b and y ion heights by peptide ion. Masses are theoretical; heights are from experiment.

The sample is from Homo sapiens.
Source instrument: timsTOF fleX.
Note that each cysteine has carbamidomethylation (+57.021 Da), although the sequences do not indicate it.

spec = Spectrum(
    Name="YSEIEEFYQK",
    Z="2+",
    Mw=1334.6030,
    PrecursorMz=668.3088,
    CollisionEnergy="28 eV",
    peaks=[(251.103, 97, "b2"), (275.171, 41, "y2"), (380.145, 48, "b3"), (493.229, 52, "b4"), (585.303, 48, "y4"), (714.346, 52, "y5"), (751.314, 52, "b6"), (843.388, 100, "y6"), (898.383, 9, "b7"), (956.472, 17, "y7"), (1061.446, 48, "b8"), (1085.515, 22, "y8"), (1172.547, 39, "y9")]
)

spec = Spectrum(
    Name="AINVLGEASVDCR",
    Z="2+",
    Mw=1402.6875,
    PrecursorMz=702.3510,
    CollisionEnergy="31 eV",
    peaks=[(299.171, 30, "b3"), (335.150, 53, "y2"), (398.240, 28, "b4"), (450.177, 45, "y3"), (511.324, 30, "b5"), (568.345, 35, "b6"), (636.277, 100, "y5"), (707.314, 34, "y6"), (768.425, 30, "b8"), (836.357, 30, "y7"), (893.378, 69, "y8"), (1006.462, 75, "y9")]
)

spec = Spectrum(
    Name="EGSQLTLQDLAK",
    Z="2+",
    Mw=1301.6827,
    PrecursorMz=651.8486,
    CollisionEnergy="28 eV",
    peaks=[(402.162, 34, "b4"), (446.261, 17, "y4"), (515.246, 25, "b5"), (574.320, 38, "y5"), (616.294, 24, "b6"), (687.404, 94, "y6"), (729.378, 31, "b7"), (788.451, 77, "y7"), (857.436, 13, "b8"), (901.535, 100, "y8"), (972.463, 21, "b9"), (1029.594, 23, "y9"), (1085.547, 18, "b10"), (1116.626, 10, "y10"), (1156.584, 28, "b11"), (1173.647, 15, "y11")]
)

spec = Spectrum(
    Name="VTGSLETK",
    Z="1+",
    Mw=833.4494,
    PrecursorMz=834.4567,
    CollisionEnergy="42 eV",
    peaks=[(345.177, 46, "b4"), (377.203, 29, "y3"), (458.261, 35, "b5"), (490.287, 32, "y4"), (577.319, 100, "y5"), (587.304, 43, "b6"), (634.341, 32, "y6"), (688.351, 31, "b7"), (735.388, 38, "y7")]
)

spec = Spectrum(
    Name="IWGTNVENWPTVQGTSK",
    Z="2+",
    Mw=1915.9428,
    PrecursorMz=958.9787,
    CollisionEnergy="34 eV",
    peaks=[(357.192, 38, "b3"), (392.214, 66, "y4"), (619.341, 66, "y6"), (671.351, 23, "b6"), (720.389, 38, "y7"), (800.394, 100, "b7"), (817.441, 43, "y8"), (1003.521, 18, "y9"), (1100.516, 41, "b9"), (1117.564, 10, "y10"), (1246.606, 16, "y11")]
)

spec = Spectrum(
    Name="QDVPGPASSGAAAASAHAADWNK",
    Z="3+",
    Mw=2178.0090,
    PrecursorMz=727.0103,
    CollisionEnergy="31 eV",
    peaks=[(244.093, 76, "b2"), (343.161, 40, "b3"), (440.214, 61, "b4"), (447.235, 38, "y3"), (497.235, 46, "b5"), (562.262, 7, "y4"), (633.299, 23, "y5"), (670.821, 51, "y14^2+"), (704.336, 29, "y6"), (841.395, 30, "y7"), (841.898, 78, "y18^2+"), (870.408, 56, "y19^2+"), (912.432, 43, "y8"), (918.935, 100, "y20^2+"), (968.469, 28, "y21^2+"), (999.464, 18, "y9"), (1212.576, 20, "y12"), (1267.591, 21, "b15")]
)

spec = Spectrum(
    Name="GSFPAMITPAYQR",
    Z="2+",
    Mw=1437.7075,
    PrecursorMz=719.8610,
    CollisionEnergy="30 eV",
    peaks=[(389.182, 90, "b4"), (591.260, 36, "b6"), (634.331, 100, "y5"), (704.344, 60, "b7"), (735.378, 66, "y6"), (805.391, 63, "b8"), (848.462, 41, "y7"), (979.503, 59, "y8"), (1050.540, 65, "y9"), (1147.593, 33, "y10")]
)

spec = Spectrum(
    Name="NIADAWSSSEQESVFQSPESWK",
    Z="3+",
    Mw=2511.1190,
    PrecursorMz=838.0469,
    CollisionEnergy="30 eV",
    peaks=[(420.224, 62, "y3"), (485.235, 60, "b5"), (504.743, 100, "y8^2+"), (646.320, 79, "y5"), (671.315, 43, "b6"), (733.352, 50, "y6"), (758.347, 42, "b7"), (861.410, 54, "y7"), (877.897, 78, "y15^2+"), (921.413, 56, "y16^2+"), (1008.479, 50, "y8"), (1107.485, 72, "y19^2+"), (1107.547, 12, "y9"), (1189.512, 32, "b11"), (1194.579, 42, "y10"), (1318.555, 51, "b12"), (1323.622, 23, "y11"), (1504.655, 56, "b14"), (1651.724, 72, "b15")]
)

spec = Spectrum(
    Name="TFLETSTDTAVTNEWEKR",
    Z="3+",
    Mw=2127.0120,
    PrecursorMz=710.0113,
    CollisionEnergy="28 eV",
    peaks=[(249.123, 24, "b2"), (303.214, 26, "y2"), (362.207, 17, "b3"), (481.738, 18, "y7^2+"), (491.250, 23, "b4"), (592.298, 15, "b5"), (679.330, 22, "b6"), (725.352, 12, "y12^2+"), (747.378, 9, "y5"), (768.868, 23, "y13^2+"), (819.392, 24, "y14^2+"), (883.913, 37, "y15^2+"), (940.455, 100, "y16^2+"), (962.469, 11, "y7"), (1061.537, 19, "y8")]
)

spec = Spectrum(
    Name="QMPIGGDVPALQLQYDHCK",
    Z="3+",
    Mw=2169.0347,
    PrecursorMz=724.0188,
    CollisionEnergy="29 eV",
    peaks=[(260.106, 32, "b2"), (444.202, 39, "y3"), (559.229, 18, "y4"), (638.311, 100, "y10^2+"), (686.838, 18, "y11^2+"), (722.293, 19, "y5"), (736.372, 24, "y12^2+"), (793.885, 51, "y13^2+"), (822.396, 42, "y14^2+"), (850.351, 22, "y6"), (850.907, 87, "y15^2+"), (907.449, 41, "y16^2+"), (955.975, 39, "y17^2+"), (963.435, 6, "y7"), (1372.668, 33, "y11")]
)

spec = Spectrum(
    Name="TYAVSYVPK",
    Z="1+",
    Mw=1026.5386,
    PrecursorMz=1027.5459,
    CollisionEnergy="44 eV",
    peaks=[(336.155, 76, "b3"), (343.234, 97, "y3"), (435.224, 78, "b4"), (685.319, 88, "b6"), (692.398, 92, "y6"), (763.435, 25, "y7"), (784.388, 100, "b7")]
)